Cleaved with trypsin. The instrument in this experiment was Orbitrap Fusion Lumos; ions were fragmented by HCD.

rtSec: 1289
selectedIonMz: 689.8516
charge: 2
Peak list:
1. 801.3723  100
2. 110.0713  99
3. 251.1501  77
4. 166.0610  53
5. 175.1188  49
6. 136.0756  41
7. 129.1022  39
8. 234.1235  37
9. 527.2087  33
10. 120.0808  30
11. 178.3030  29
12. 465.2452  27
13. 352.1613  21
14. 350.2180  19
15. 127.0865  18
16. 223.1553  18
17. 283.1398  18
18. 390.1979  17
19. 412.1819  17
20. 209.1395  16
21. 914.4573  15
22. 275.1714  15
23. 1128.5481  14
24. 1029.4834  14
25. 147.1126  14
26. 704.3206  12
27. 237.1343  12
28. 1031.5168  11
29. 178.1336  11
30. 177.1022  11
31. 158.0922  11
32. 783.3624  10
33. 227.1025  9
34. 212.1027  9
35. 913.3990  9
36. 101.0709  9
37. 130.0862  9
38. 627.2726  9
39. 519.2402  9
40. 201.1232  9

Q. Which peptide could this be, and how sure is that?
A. IHVDIPGQEDGAK
Estimated probability: 0.99
Other candidates: none close

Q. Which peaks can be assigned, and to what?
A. y1 (147.1126) | y3 (275.1714) | y4 (390.1979) | y5 (519.2402) | y7 (704.3206) | y8 (801.3723) | y9 (914.4573) | y10 (1029.4834) | y11 (1128.5481) | b2 (251.1501) | b3 (350.2180) | b4 (465.2452) | y1-18 (129.1022) | y1-17 (130.0862) | y2-17 (201.1232) | y8-18 (783.3624) | a2 (223.1553) | internal-HV-28 (209.1395) | internal-HV (237.1343) | internal-PGQ (283.1398) | internal-HVD (352.1613) | internal-PGQE (412.1819) | internal-PGQED (527.2087) | Q immonium (101.0709) | H immonium (110.0713)

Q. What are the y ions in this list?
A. y1, y3, y4, y5, y7, y8, y9, y10 and y11.

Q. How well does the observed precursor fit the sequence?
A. Calc. m/z 689.8517, error -0.1 ppm.

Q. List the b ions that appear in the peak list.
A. b2, b3 and b4.